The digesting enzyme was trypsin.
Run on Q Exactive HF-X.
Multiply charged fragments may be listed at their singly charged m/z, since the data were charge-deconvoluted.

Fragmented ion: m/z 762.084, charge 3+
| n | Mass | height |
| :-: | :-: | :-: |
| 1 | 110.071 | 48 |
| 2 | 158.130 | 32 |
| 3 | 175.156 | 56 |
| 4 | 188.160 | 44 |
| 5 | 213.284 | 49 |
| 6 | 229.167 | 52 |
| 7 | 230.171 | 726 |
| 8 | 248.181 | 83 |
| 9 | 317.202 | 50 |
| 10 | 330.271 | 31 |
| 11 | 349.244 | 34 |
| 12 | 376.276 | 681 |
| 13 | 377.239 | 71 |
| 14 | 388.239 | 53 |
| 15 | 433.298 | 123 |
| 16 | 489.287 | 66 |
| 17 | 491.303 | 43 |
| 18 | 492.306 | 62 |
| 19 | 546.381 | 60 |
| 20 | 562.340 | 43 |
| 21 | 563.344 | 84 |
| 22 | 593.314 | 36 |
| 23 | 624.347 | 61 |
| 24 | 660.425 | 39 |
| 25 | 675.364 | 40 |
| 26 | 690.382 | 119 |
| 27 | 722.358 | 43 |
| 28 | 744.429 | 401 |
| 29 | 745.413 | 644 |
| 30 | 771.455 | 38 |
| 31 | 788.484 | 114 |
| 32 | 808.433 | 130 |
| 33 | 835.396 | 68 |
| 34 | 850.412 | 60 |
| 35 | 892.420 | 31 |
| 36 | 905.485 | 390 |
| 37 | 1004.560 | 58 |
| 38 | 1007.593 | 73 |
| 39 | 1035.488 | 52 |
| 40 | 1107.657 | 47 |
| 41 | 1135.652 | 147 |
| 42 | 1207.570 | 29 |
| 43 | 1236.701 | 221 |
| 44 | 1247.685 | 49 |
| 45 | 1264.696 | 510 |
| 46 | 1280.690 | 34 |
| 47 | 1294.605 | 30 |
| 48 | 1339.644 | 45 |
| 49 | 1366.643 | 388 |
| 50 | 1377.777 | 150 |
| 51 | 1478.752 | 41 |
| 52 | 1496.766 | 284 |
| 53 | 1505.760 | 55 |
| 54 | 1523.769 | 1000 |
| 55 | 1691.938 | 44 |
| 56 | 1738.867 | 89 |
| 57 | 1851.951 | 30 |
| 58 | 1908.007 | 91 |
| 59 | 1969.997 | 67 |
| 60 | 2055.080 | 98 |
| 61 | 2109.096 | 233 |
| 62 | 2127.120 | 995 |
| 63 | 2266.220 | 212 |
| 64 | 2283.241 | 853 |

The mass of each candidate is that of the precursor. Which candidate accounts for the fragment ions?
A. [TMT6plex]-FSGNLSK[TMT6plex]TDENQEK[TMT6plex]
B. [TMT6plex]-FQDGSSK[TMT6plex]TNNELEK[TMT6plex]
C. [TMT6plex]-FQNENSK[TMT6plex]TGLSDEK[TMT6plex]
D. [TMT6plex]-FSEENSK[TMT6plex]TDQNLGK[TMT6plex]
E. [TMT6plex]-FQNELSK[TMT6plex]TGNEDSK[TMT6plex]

Which one? D, [TMT6plex]-FSEENSK[TMT6plex]TDQNLGK[TMT6plex].

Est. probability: 0.99
Fragment ions: y(1) at 376.276, y(2) at 433.298, y(3) at 546.381, y(4) at 660.425, y(5) at 788.484, y(7) at 1004.560, y(11) at 1691.938, y(13) at 1908.007, b(1) at 377.239, b(3) at 593.314, b(4) at 722.358, b(7) at 1280.690, b(9) at 1496.766, b(11) at 1738.867, b(12) at 1851.951, y(5)-17 at 771.455, b(9)-18 at 1478.752, a(1) at 349.244, intact tag at 230.171